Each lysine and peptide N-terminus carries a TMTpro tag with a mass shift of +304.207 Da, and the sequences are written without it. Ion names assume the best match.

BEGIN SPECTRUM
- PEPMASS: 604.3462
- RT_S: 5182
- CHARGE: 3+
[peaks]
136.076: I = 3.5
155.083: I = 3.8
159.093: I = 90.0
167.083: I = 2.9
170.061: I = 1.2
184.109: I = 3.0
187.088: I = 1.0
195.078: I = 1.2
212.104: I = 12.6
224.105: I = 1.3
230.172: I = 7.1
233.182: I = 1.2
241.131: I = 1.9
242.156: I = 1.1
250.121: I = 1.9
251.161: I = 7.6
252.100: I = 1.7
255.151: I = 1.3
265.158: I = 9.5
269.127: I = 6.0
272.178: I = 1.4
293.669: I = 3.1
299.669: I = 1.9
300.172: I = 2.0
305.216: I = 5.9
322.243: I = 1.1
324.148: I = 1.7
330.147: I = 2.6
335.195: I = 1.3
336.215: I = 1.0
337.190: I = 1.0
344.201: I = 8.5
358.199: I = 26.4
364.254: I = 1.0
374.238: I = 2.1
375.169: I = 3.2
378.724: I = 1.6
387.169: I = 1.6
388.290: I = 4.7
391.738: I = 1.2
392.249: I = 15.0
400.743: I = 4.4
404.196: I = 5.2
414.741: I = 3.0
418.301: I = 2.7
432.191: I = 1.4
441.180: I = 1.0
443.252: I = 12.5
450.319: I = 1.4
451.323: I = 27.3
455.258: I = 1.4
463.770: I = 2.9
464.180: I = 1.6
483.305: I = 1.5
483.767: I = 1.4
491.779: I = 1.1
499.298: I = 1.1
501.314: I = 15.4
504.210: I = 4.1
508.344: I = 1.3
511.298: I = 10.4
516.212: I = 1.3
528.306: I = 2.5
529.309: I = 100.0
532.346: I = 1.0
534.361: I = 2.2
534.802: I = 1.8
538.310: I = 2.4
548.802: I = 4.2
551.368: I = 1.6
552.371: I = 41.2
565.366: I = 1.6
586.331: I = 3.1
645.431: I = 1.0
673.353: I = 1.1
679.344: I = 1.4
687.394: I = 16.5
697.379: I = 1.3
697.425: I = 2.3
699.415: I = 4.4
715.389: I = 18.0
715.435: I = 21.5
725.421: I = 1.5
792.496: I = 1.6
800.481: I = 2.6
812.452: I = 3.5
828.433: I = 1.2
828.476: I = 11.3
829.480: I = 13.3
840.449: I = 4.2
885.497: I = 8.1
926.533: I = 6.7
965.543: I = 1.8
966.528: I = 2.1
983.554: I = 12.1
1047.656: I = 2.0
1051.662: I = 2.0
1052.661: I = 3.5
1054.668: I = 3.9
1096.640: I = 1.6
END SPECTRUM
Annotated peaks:
136.076	imm. Y
155.083	internal GP
159.093	imm. W
184.109	internal PN-CO
212.104	internal PN
265.158	b2++
269.127	internal GPN
272.178	internal WL-CO
300.172	internal WL
305.216	whole tag
324.148	internal HW
358.199	b3++
364.254	a1
375.169	internal PNY
392.249	b1
414.741	b4++
432.191	internal GPNY
443.252	b5++
451.323	y1
455.258	y5-NH3++
463.770	y5++
483.767	y6-NH3++
491.779	b6++
501.314	a2
511.298	b2-H2O
529.309	b2
534.361	y2-H2O
548.802	b7++
552.371	y2
687.394	a3
697.379	b3-H2O
697.425	y3-H2O
715.389	b3
715.435	y3
800.481	a4
812.452	y4-NH3
828.476	b4
829.480	y4
885.497	b5
926.533	y5
965.543	y6-H2O
966.528	y6-NH3
983.554	y6
1096.640	y7
Top candidate: SHWLGPNYTK
Assignment confidence: 0.99
PTMs: only the fixed ones
Elemental formula: C72[13C]14H129N17[15N]4O21
Error: +8.0 ppm
Intensity explained: 80%
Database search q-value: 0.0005
From protein: AMP deaminase 2 (Ampd2, Q9DBT5)
Protein positions: 759-768
Organism: Mus musculus
Measured neutral mass: 1810.017 Da
Order not fixed by the main ion series: none

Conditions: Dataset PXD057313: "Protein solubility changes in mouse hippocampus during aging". Organism: Mus musculus. Sample details: run type: fraction series; material: hippocampus; fraction: 20. The proteins had been digested by trypsin. Run on Orbitrap Exploris 480, fragmented with HCD.